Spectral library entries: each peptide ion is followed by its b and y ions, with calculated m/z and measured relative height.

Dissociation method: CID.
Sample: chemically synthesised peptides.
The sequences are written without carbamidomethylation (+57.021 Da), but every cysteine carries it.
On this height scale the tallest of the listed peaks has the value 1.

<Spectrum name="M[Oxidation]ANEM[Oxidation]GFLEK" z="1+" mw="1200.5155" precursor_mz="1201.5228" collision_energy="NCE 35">
<mass>389.239 462.165 536.308 593.329 609.201 666.222 740.365 813.291 869.407 926.375 983.450 1054.487 1055.417</mass>
<RelativeIntensity>0.057 0.088 0.187 0.697 0.102 0.079 0.772 0.310 0.257 0.298 0.680 0.100 1.000</RelativeIntensity>
<assignment>"y(3)" "b(4)" "y(4)" "y(5)" "b(5)" "b(6)" "y(6)" "b(7)" "y(7)" "b(8)" "y(8)" "y(9)" "b(9)"</assignment>
</Spectrum>

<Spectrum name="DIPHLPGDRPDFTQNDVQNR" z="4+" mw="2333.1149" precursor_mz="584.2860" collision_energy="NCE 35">
<mass>175.119 209.114 229.118 232.119 258.648 289.162 316.162 326.171 337.187 365.698 373.183 405.204 417.220 423.211 437.212 454.226 463.230 487.736 487.909 497.243 501.262 516.289 530.595 549.788 554.592 561.270 576.314 586.943 607.302 631.316 667.310 670.324 673.367 680.836 682.661 702.675 720.675 730.388 731.360 740.370 745.359 745.361 795.389 802.874 831.385 845.415 852.410 873.417 879.911 909.924 936.453 959.458 974.465 1001.516 1023.487 1053.509 1080.509 1110.051 1121.533 1213.596 1360.664</mass>
<RelativeIntensity>0.010 0.009 0.045 0.001 0.034 0.070 0.016 0.007 0.002 0.008 0.079 0.005 0.735 0.002 0.044 0.013 0.008 0.102 0.102 0.008 0.031 0.362 0.076 0.010 0.014 0.012 0.061 0.001 1.000 0.288 0.007 0.016 0.017 0.260 0.072 0.002 0.011 0.024 0.336 0.029 0.309 0.309 0.555 0.007 0.005 0.008 0.084 0.009 0.008 0.689 0.002 0.038 0.003 0.002 0.001 0.001 0.001 0.001 0.001 0.001 0.001</RelativeIntensity>
<assignment>"y(1)" "y(3) 2+" "b(2)" "b(4) 2+" "y(4) 2+" "y(2)" "y(5) 2+" "b(3)" "b(6) 2+" "b(7) 2+" "y(6) 2+" "b(11) 3+" "y(3)" "b(8) 2+" "y(7) 2+" "b(12) 3+" "b(4)" "y(8) 2+" "b(13) 3+" "y(12) 3+" "b(9) 2+" "y(4)" "b(14) 3+" "b(10) 2+" "y(14) 3+" "y(9) 2+" "b(5)" "y(15) 3+" "b(11) 2+" "y(5)" "y(11) 2+" "y(17) 3+" "b(6)" "b(12) 2+" "b(18) 3+" "y(18) 3+" "b(19) 3+" "b(7)" "b(13) 2+" "y(19) 3+" "y(6)" "y(12) 2+" "b(14) 2+" "y(13) 2+" "y(14) 2+" "b(8)" "b(15) 2+" "y(7)" "y(15) 2+" "b(16) 2+" "y(16) 2+" "b(17) 2+" "y(8)" "b(9)" "b(18) 2+" "y(18) 2+" "b(19) 2+" "y(19) 2+" "y(9)" "b(11)" "b(12)"</assignment>
</Spectrum>

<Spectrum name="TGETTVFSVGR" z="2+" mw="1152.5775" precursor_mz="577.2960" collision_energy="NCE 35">
<mass>175.119 232.140 283.158 288.119 331.209 383.216 389.167 418.241 433.740 490.214 498.261 526.772 565.309 589.283 664.378 736.351 765.425 823.383 866.473 922.452 979.473 995.516 1052.537</mass>
<RelativeIntensity>0.009 0.099 0.001 0.089 0.095 0.003 0.110 0.318 0.007 0.093 0.066 0.017 1.000 0.122 0.353 0.100 0.273 0.032 0.243 0.040 0.020 0.040 0.008</RelativeIntensity>
<assignment>"y(1)" "y(2)" "y(5) 2+" "b(3)" "y(3)" "y(7) 2+" "b(4)" "y(4)" "y(8) 2+" "b(5)" "y(9) 2+" "y(10) 2+" "y(5)" "b(6)" "y(6)" "b(7)" "y(7)" "b(8)" "y(8)" "b(9)" "b(10)" "y(9)" "y(10)"</assignment>
</Spectrum>

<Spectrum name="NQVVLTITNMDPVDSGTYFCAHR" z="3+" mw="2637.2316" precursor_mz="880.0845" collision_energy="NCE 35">
<mass>272.126 312.178 342.177 383.215 427.192 441.246 506.227 543.246 549.743 554.330 607.256 655.377 656.791 690.314 705.317 762.830 768.461 828.351 853.377 869.509 885.372 935.896 954.425 983.552 992.438 1011.447 1042.962 1098.479 1099.504 1114.593 1149.038 1198.572 1213.505 1229.620 1232.567 1262.602 1312.574 1326.672 1409.627 1425.741 1524.654 1540.768 1627.800 1655.694 1785.869</mass>
<RelativeIntensity>0.006 0.011 0.159 0.010 0.024 0.093 0.015 0.031 0.036 0.114 0.038 0.067 0.075 0.047 0.280 0.234 0.085 0.210 0.062 0.063 0.010 1.000 0.025 0.059 0.425 0.048 0.746 0.072 0.994 0.081 0.943 0.763 0.036 0.028 0.032 0.042 0.022 0.025 0.062 0.010 0.005 0.004 0.003 0.002 0.002</RelativeIntensity>
<assignment>"y(4) 2+" "y(2)" "b(3)" "y(3)" "y(6) 2+" "b(4)" "y(8) 2+" "y(4)" "y(9) 2+" "b(5)" "y(10) 2+" "b(6)" "y(11) 2+" "y(5)" "y(12) 2+" "y(13) 2+" "b(7)" "y(14) 2+" "y(6)" "b(8)" "y(15) 2+" "y(16) 2+" "y(7)" "b(9)" "y(17) 2+" "y(8)" "y(18) 2+" "y(9)" "y(19) 2+" "b(10)" "y(20) 2+" "y(21) 2+" "y(10)" "b(11)" "b(22) 2+" "y(22) 2+" "y(11)" "b(12)" "y(12)" "b(13)" "y(13)" "b(14)" "b(15)" "y(14)" "b(17)"</assignment>
</Spectrum>